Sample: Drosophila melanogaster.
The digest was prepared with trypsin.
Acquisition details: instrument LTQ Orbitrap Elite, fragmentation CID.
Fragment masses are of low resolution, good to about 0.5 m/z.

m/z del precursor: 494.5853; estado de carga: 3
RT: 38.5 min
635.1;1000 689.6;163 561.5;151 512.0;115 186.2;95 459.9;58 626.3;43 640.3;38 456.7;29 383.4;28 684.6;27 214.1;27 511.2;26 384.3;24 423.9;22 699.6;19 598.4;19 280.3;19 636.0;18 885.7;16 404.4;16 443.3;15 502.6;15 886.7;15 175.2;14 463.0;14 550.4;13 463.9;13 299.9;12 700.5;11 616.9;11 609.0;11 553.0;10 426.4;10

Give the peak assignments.
* 383.4 = y3
* 511.2 = y4
* 512.0 = y8++
* 561.5 = y9++
* 635.1 = y10++
* 423.9 = y10+++
* 684.6 = y11++
* 456.7 = y11+++
* 214.1 = b2
* 186.2 = a2

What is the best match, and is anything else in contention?
NVFVHWTSQAHR (99%)

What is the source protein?
Uncharacterized protein CG7065 (CG7065, Q7YZA2), residues 67 to 78.

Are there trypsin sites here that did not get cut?
Missed cleavages: none.